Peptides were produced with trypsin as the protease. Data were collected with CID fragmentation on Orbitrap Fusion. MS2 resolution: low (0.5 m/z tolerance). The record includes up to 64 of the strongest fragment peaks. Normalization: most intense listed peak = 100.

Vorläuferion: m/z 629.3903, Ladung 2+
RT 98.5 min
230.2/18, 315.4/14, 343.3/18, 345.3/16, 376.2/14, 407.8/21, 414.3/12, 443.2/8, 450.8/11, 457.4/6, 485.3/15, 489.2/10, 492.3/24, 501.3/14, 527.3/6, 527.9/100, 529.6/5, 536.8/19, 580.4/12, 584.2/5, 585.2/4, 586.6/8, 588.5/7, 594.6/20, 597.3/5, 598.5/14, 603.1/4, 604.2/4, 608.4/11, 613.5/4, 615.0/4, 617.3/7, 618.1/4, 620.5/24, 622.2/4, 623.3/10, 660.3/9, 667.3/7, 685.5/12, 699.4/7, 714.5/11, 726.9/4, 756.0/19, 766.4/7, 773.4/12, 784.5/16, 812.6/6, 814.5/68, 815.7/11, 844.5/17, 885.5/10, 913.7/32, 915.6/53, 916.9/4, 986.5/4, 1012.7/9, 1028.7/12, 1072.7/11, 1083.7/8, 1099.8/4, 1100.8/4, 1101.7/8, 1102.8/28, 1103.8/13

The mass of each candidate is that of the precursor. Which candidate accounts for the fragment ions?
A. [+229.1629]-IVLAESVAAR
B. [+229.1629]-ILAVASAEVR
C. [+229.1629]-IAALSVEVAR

Candidate C.

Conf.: secure
Peak identities: 345.3 is y3, 660.3 is y6, 773.4 is y7, 844.5 is y8, 915.6 is y9, 343.3 is b1, 414.3 is b2, 485.3 is b3, 598.5 is b4, 685.5 is b5, 784.5 is b6, 913.7 is b7, 1012.7 is b8, 1083.7 is b9, 580.4 is b4-H2O, 315.4 is a1, 457.4 is a3, 620.5 is precursor-H2O++